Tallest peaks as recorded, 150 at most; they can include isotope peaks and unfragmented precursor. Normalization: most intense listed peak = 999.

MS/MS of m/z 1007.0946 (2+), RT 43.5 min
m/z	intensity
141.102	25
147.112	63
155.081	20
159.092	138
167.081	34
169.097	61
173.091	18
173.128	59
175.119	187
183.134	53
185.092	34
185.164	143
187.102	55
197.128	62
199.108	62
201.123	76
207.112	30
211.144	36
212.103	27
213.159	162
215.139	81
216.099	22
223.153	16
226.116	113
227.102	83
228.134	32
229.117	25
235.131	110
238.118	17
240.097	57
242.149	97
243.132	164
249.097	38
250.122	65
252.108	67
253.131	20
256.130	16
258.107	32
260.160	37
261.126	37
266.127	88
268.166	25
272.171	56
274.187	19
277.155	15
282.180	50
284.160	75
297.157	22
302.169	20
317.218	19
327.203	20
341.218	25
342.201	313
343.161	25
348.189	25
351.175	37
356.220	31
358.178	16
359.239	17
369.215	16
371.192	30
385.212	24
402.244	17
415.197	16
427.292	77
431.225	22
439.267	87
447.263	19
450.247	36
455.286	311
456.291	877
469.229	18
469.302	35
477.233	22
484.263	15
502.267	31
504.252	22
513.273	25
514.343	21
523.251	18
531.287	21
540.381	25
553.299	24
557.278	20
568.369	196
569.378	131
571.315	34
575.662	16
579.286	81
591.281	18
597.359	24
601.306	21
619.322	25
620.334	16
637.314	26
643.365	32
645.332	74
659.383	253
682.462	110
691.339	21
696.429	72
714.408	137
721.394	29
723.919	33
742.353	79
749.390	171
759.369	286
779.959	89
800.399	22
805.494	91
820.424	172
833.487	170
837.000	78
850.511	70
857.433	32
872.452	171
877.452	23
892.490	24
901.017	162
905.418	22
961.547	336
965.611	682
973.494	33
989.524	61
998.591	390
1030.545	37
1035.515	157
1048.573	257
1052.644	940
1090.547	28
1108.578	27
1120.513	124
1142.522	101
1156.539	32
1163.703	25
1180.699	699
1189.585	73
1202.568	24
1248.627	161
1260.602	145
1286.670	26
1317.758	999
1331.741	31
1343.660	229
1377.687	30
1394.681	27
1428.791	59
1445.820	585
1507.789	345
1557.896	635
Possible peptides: {"LVELLQHQSPSVLIPALR": "99%"}
Modified residues: none | Theoretical neutral mass: 2012.1782 Da | Bonds covered: 12 of 17 | Stretches of unproven order: L1-V2, P10-V12, A16-L17
Labelled peaks: 141.10 int PA-CO, 167.08 int SP-H2O, 169.10 int PA, 175.12 y1, 185.09 int SP, 185.16 a2, 201.12 int VE-CO, 211.14 int IP, 213.16 b2, 215.14 int EL-CO, 216.10 int QS, 229.12 int VE, 242.15 int LQ, 243.13 int EL, 282.18 int IPA, 284.16 int PSV, 342.20 b3, 356.22 int ELL, 359.24 y3, 371.19 int SPSV, 427.29 a4, 439.27 y4-NH3, 455.29 b4, 456.29 y4, 568.37 b5, 659.38 y12 2+, 682.46 y6, 696.43 b6, 779.96 y14 2+, 805.49 a7, 833.49 b7, 901.02 y16 2+, 961.55 b8, 965.61 y9, 998.59 parent-NH3 2+, 1048.57 b9, 1052.64 y10, 1180.70 y11, 1317.76 y12, 1331.74 b12, 1428.79 y13-NH3, 1445.82 y13, 1557.90 b14

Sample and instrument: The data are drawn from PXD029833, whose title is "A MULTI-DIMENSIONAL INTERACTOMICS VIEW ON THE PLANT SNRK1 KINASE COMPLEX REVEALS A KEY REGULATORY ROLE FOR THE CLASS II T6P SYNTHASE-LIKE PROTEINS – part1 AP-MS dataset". Sample: Arabidopsis thaliana. Enzyme used for proteolysis: trypsin.